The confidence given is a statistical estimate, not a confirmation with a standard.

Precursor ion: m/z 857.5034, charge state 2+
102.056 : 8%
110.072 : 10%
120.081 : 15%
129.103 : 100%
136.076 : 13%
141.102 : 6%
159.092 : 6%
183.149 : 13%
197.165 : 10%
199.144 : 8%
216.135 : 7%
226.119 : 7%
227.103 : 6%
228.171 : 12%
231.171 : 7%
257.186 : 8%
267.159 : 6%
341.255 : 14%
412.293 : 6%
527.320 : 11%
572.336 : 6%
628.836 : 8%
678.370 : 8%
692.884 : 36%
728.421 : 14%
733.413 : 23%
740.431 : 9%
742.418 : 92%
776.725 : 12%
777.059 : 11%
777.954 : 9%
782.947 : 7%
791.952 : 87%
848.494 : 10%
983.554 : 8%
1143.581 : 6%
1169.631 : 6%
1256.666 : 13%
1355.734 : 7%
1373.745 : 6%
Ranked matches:
- KVIADNVKDWSKVVL | 0.99
Intensity explained: 60% | Bonds covered: 11 of 14 | Protein: Triosephosphate isomerase (Tpi1, P17751) | Residues: 149-163 | Protein's organism: Mus musculus | Neutral mass: 1712.992 Da | Residues the ladder does not order: K1-V2, N6-V7, K8-D9
Identified fragments: 742.418 = b_13²⁺, 791.952 = b_14²⁺, 692.884 = b_12²⁺, 733.413 = b_13-H2O²⁺, 341.255 = b_3, 1256.666 = b_11, 228.171 = b_2, 527.320 = b_5, 848.494 = precursor-H2O²⁺, 740.431 = b_7, 678.370 = y_12-H2O²⁺, 983.554 = b_9, 628.836 = b_11²⁺, 199.144 = internal VV, 216.135 = internal SK, 1355.734 = y_12-H2O, 231.171 = y_2, 782.947 = b_14-H2O²⁺, 1373.745 = y_12, 412.293 = b_4, 1169.631 = b_10, 159.092 = Imm-W

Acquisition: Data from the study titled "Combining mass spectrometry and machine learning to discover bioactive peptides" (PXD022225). Sample source (organism): Mus musculus. Experimental condition: material: brain; strain: C57BL/KS; genotype: Lepr db/+; health: lean control; time: age 15 weeks. Proteolytic digestion was not part of the sample preparation. Ion dissociation was performed by HCD.